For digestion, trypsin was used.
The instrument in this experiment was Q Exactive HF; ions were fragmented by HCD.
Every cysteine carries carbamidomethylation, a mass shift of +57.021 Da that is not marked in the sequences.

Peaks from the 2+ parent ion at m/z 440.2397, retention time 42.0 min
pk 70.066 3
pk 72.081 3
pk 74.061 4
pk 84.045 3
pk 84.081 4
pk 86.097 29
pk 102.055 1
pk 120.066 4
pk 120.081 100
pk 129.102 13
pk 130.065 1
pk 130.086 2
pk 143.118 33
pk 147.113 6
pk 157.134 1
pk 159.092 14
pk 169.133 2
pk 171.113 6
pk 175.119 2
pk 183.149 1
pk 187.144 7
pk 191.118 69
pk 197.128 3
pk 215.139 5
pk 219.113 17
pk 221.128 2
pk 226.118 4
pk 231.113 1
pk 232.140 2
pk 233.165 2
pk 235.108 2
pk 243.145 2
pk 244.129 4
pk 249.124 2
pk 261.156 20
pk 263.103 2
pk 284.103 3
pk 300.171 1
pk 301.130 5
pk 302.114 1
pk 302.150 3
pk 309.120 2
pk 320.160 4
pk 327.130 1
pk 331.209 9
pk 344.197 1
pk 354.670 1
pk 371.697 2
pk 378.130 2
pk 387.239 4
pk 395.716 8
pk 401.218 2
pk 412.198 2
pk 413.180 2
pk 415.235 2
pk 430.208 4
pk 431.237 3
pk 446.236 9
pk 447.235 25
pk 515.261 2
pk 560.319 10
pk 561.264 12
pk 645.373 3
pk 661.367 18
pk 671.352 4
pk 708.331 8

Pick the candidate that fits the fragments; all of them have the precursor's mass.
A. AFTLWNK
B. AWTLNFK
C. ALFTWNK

Choose A, AFTLWNK. Matched b and y ions per candidate: 7 for A, 2 for B and 3 for C.

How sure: 99%
What each peak is: y1 at 147.113, y2 at 261.156, y3 at 447.235, y4 at 560.319, y5 at 661.367, b2 at 219.113, b3 at 320.160, y1-H2O at 129.102, y1-NH3 at 130.086, y2-H2O at 243.145, y2-NH3 at 244.129, y3-NH3 at 430.208, y6-H2O²⁺ at 395.716, b3-H2O at 302.150, b4-H2O at 415.235, a2 at 191.118, parent-H2O²⁺ at 431.237, int TL-CO at 187.144, int TL-H2O at 197.128, int TL at 215.139, int FT-CO at 221.128, int FT-H2O at 231.113, int FT at 249.124, int LW at 300.171, int WN at 301.130, int TLW at 401.218, int TLWN at 515.261, imm T at 74.061, imm K-NH3 at 84.081, imm L/I at 86.097, imm F at 120.081, imm W at 159.092